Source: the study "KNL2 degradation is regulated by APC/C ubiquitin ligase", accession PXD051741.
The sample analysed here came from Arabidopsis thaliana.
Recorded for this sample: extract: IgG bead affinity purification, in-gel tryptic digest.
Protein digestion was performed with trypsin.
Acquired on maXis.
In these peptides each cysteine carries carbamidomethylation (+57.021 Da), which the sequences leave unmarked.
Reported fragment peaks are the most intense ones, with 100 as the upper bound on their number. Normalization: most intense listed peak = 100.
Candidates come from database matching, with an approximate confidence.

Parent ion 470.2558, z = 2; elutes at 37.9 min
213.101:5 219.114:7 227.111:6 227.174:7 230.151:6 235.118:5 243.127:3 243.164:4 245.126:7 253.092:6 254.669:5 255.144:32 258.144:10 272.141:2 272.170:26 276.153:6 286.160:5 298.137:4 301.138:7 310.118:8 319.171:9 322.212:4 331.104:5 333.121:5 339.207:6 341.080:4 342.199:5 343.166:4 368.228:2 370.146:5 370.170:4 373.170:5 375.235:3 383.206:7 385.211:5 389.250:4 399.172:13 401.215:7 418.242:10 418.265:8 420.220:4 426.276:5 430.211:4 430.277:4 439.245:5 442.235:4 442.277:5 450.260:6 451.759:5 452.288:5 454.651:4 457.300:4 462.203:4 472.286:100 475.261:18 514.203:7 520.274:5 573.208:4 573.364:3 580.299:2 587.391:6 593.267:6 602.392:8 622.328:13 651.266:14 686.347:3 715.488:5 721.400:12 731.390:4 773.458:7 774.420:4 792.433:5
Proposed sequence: FAVFGVGSR 99%
Molecular formula: C44H66N12O11 | Monoisotopic mass: 938.4974 Da | Error: -0.4 ppm | Bond coverage: 6 of 8 | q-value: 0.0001 | Residues whose order the peaks leave open: G7-R9
Assigned peaks:
m/z 219.114: b2
m/z 245.126: y2-NH3
m/z 319.171: y3
m/z 401.215: y4-NH3
m/z 418.242: y4
m/z 475.261: y5
m/z 622.328: y6
m/z 721.400: y7
m/z 774.420: y8-H2O
m/z 792.433: y8